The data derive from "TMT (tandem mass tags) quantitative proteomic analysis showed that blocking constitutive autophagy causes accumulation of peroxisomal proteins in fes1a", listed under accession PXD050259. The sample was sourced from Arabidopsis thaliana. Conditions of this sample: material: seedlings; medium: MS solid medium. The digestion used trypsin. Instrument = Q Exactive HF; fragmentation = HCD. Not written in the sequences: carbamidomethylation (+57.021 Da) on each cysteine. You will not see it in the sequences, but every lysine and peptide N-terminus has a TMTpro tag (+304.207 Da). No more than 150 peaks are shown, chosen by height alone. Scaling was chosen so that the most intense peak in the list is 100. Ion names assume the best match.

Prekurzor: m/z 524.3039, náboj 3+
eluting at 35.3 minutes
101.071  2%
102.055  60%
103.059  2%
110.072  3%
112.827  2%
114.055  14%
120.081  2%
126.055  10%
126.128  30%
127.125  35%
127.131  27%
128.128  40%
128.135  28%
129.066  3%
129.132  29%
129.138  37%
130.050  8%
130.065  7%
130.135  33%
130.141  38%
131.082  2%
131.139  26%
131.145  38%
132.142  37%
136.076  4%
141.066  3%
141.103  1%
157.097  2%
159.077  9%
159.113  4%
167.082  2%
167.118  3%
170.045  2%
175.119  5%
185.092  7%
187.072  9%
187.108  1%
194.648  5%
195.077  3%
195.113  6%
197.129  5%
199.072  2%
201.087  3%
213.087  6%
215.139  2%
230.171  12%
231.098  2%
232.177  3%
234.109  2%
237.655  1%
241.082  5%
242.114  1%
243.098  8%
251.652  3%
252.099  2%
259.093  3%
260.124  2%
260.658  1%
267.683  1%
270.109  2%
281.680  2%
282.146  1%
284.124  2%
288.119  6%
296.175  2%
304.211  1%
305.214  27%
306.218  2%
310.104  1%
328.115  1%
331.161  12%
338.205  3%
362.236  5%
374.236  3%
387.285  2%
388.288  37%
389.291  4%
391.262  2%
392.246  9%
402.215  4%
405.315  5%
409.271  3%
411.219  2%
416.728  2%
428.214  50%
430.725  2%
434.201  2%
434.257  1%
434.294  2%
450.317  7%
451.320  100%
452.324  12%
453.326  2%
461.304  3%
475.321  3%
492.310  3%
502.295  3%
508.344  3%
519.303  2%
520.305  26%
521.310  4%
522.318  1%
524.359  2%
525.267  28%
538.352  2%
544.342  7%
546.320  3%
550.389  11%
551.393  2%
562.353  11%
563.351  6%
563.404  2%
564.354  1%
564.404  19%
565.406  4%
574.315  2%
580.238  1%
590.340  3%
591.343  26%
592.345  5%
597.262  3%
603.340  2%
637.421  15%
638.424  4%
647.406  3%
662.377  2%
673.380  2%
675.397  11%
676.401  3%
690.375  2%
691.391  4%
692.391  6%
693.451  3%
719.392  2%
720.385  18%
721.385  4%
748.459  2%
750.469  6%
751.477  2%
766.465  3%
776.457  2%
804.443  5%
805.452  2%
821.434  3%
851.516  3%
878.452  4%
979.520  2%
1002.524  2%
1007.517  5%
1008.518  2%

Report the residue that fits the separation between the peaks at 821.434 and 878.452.
Peak-to-peak difference 57.018; matches glycine (G), residue mass 57.021.

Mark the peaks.
101.071 immonium Q; 102.055 immonium E; 103.059 immonium E 13C; 126.128 reporter; 127.125 reporter; 127.131 reporter; 128.128 reporter; 128.135 reporter; 129.132 reporter; 129.138 reporter; 130.135 reporter; 130.141 reporter; 131.139 reporter; 131.145 reporter; 132.142 reporter; 270.109 int(ETG-H2O); 288.119 int(ETG); 305.214 cleaved tag; 306.218 cleaved tag 13C; 392.246 b1; 434.294 y1-NH3; 451.320 y1; 452.324 y1 13C; 453.326 y1 13C2; 492.310 a2; 502.295 b2-H2O; 520.305 b2; 521.310 b2 13C; 522.318 b2 13C2; 564.404 y2; 565.406 y2 13C; 574.315 b3-NH3; 591.343 b3; 592.345 b3 13C; 692.391 a4; 693.451 y3; 720.385 b4; 721.385 b4 13C; 750.469 y4; 751.477 y4 13C; 821.434 b5; 851.516 y5; 878.452 b6

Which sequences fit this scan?
SQAETGEIK
ID confidence: 99%
Probably co-isolated: GPSGSPWYGSDR/3 at m/z 523.93, with 175.119 y1; 434.201 y4; 546.320 b3; 597.262 y5; 603.340 b4; 690.375 b5